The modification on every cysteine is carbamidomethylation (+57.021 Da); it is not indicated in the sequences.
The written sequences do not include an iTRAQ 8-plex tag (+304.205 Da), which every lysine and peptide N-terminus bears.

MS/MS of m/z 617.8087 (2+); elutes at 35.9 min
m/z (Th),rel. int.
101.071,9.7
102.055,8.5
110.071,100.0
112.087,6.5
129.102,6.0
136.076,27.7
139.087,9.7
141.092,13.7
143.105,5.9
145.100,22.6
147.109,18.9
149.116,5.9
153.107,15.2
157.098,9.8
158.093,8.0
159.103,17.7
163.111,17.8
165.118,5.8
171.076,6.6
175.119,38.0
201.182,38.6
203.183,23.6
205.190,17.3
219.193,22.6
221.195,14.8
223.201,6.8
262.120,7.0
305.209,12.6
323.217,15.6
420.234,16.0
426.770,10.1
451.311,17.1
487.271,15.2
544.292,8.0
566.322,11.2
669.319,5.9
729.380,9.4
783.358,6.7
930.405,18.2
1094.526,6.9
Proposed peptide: FNYMAER 95%
Theoretical neutral mass: 1233.6119 Da; Error: -7.3 ppm; Share of listed intensity explained: 18%; Cleavages seen: 4 of 6; Measured neutral mass: 1233.603 Da; Residues the ladder does not order: M4-E6
Fragment matches:
mz,ion
175.12,y1
136.08,imm(Y)
566.32,b2
729.38,b3
102.06,imm(E)
158.09,y1-NH3
783.36,y6
112.09,imm(R-NH3)

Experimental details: Taxonomy: Capra hircus. The sample: strain: Anhui white goat; material: ovary; itraq mix: prepubertal and pubertal ovaries. The sample was digested using trypsin. The instrument was Q Exactive HF.